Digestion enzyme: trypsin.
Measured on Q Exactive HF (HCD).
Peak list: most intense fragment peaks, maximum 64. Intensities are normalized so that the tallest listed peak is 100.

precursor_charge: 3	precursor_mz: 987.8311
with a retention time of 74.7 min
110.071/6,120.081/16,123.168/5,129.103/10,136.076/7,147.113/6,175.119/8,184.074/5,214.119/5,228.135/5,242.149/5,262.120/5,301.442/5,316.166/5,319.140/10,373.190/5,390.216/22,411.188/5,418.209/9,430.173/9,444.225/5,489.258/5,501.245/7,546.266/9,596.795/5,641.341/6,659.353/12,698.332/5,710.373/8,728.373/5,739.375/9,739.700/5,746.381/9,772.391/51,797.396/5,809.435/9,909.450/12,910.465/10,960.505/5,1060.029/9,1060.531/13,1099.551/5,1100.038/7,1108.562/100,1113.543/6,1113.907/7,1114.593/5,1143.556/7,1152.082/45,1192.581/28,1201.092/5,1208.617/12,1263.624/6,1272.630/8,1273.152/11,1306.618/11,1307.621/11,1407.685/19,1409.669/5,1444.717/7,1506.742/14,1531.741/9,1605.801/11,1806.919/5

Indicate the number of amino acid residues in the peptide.
A total of 26 residues.

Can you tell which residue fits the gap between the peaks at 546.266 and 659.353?
The observed gap, 113.087, agrees with the residue mass of leucine or isoleucine (L/I), 113.084.

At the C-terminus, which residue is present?
Arginine (R)

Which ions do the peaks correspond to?
175.119 (y1+ +R), 489.258 (y3+ +WQ), 772.391 (y5+ +PW), 909.450 (y6+ +H), 1192.581 (y8+ +PW), 596.795 (y8++), 1306.618 (y9+ +N), 1407.685 (y10+ +T), 1506.742 (y11+ +V), 1605.801 (y12+ +V), 1060.029 (y17++), 1108.562 (y18++ +P), 1152.082 (y19++ +S), 1208.617 (y20++ +I), 262.120 (b3+ +GFG), 319.140 (b4+ +G), 418.209 (b5+ +V), 546.266 (b6+ +Q), 659.353 (b7+ +I), 746.381 (b8+ +S), 1099.551 (y18-H2O++), 1100.038 (y18-NH3++), 1143.556 (y19-NH3++), 641.341 (b7-H2O+), 728.373 (b8-H2O+), 390.216 (a5+), 214.119 (int(GGV)), 228.135 (int(VQ)), 242.149 (int(QI)), 411.188 (int(PPSE)), 110.071 (imm(H)), 120.081 (imm(F)), 1060.531 (y17++ iso1), 1307.621 (y9+ iso1)

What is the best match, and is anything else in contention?
GFGGVQISPPSESIVVTNPWHPWWQR 0.99

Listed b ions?
b3, b4, b5, b6, b7 and b8.

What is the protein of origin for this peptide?
Alpha-amylase (amy2a, Q6P5J0), residues 51 to 76.

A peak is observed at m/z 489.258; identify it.
Identity of m/z 489.258: y3+ - the last 3 residues (WQR), charge 1+.